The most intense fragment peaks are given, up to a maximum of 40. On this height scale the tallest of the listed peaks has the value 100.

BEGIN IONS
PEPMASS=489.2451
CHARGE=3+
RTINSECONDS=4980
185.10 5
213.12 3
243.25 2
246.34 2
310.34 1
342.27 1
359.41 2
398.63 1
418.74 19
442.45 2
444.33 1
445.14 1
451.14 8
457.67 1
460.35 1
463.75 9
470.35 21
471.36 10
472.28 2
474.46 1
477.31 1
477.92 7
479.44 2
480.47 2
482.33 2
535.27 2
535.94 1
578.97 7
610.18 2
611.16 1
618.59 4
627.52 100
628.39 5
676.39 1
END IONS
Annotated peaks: 535.27 y9++, 578.97 y10++, 627.52 y11++, 418.74 y11+++, 451.14 y12+++, 213.12 b2, 185.10 a2
First choice: DPPSWSVLAGH(cam)SR
Confidence in the match: 0.35
Other contenders: none of these (0.65)

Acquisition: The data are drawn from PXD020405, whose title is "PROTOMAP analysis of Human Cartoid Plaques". Material from Homo sapiens was analysed. Protease for the digest: trypsin. Fragmented using CID. MS2 resolution: low (0.5 m/z tolerance).